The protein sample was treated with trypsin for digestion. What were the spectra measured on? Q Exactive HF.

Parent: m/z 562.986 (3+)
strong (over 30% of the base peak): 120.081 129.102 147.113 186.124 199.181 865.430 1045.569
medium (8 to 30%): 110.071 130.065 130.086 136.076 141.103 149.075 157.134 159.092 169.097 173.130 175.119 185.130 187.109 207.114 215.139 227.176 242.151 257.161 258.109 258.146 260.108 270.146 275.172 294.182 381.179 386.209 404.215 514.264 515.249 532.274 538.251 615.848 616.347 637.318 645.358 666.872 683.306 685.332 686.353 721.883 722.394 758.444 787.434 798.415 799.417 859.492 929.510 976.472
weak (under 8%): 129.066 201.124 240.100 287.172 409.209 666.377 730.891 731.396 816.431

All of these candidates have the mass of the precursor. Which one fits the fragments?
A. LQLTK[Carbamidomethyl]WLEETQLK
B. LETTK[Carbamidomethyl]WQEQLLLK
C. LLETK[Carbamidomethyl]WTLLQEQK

C, which is LLETK[Carbamidomethyl]WTLLQEQK. Matches (b and y ions) = 5 for A, 3 for B and 14 for C.

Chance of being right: 90%
Interpreted peaks: 147.113 (y1+), 275.172 (y2+), 404.215 (y3+), 532.274 (y4+), 645.358 (y5+), 758.444 (y6+), 859.492 (y7+), 1045.569 (y8+), 615.848 (y9++), 666.377 (y10++), 730.891 (y11++), 787.434 (y12++), 227.176 (b2+), 929.510 (b7+), 129.102 (y1-H2O+), 130.086 (y1-NH3+), 257.161 (y2-H2O+), 258.146 (y2-NH3+), 386.209 (y3-H2O+), 514.264 (y4-H2O+), 515.249 (y4-NH3+), 721.883 (y11-H2O++), 199.181 (a2+), 215.139 (int. TL), 240.100 (int. QE-H2O), 242.151 (int. LQ), 258.109 (int. QE), 287.172 (int. TK[Carbamidomethyl]), 159.092 (Imm-W), 616.347 (y9++ isotope), 731.396 (y11++ isotope)